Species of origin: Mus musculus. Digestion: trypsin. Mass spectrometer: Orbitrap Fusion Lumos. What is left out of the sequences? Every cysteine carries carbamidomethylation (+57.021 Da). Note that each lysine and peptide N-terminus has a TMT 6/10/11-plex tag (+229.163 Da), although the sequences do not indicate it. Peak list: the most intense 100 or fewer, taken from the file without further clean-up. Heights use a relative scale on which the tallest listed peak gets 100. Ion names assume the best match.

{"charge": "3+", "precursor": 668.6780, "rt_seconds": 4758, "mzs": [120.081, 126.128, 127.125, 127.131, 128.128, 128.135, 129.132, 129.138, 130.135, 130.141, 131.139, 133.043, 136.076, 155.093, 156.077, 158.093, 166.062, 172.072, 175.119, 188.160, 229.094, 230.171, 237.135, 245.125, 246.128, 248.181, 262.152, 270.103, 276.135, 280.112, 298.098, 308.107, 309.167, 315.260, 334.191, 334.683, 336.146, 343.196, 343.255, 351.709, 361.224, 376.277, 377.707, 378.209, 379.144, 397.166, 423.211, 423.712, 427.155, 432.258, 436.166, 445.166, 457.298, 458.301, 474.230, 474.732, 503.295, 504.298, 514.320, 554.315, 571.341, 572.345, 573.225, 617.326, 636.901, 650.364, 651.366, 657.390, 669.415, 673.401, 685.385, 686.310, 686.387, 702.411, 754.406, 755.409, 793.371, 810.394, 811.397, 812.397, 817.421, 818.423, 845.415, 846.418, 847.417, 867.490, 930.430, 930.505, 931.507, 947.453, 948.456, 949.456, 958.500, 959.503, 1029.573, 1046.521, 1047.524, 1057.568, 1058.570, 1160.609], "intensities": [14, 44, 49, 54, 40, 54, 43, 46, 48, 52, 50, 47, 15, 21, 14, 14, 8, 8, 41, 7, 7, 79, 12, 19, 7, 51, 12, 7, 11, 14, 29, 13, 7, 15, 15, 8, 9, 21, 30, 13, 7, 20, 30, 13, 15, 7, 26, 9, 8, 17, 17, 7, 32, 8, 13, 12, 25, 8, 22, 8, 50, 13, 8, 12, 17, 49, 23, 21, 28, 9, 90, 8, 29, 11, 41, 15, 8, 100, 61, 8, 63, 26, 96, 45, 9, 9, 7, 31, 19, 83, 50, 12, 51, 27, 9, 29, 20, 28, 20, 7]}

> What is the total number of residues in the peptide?
16 residues long.

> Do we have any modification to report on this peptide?
Modifications to report: none.

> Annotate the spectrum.
- 175.119: y(1)
- 262.152: y(2)
- 432.258: y(4)
- 503.295: y(5)
- 650.364: y(6)
- 810.394: y(7)
- 947.453: y(8)
- 474.230: y(8)^2
- 1046.521: y(9)
- 343.255: b(1)
- 457.298: b(2)
- 514.320: b(3)
- 571.341: b(4)
- 685.385: b(5)
- 845.415: b(6)
- 958.500: b(7)
- 1057.568: b(8)
- 158.093: y(1)-17
- 245.125: y(2)-17
- 793.371: y(7)-17
- 930.430: y(8)-17
- 554.315: b(4)-17
- 315.260: a(1)
- 657.390: a(5)
- 817.421: a(6)
- 930.505: a(7)
- 1029.573: a(8)
- 172.072: int NG
- 229.094: int NGG
- 237.135: int VH
- 270.103: int HC-28
- 276.135: int FAG
- 280.112: int CF-28
- 298.098: int HC
- 308.107: int CF
- 379.144: int CFA
- 397.166: int VHC
- 436.166: int CFAG
- 445.166: int HCF
- 120.081: immonium F
- 133.043: immonium C(cam)
- 230.171: intact tag
- 126.128: reporter
- 127.125: reporter
- 127.131: reporter
- 128.128: reporter
- 128.135: reporter
- 129.132: reporter
- 129.138: reporter
- 130.135: reporter
- 130.141: reporter
- 131.139: reporter
- 246.128: y(2)-17 M+1
- 458.301: b(2) M+1
- 474.732: y(8)^2 M+1
- 504.298: y(5) M+1
- 572.345: b(4) M+1
- 651.366: y(6) M+1
- 686.387: b(5) M+1
- 811.397: y(7) M+1
- 812.397: y(7) M+2
- 818.423: a(6) M+1
- 846.418: b(6) M+1
- 847.417: b(6) M+2
- 931.507: a(7) M+1
- 948.456: y(8) M+1
- 949.456: y(8) M+2
- 959.503: b(7) M+1
- 1047.524: y(9) M+1
- 1058.570: b(8) M+1

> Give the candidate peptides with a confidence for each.
1) LNGGNCLVHCFAGISR - 99%

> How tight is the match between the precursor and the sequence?
Since the calculated m/z is 668.6750, the error works out to +4.5 ppm.

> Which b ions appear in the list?
b1, b2, b3, b4, b5, b6, b7 and b8.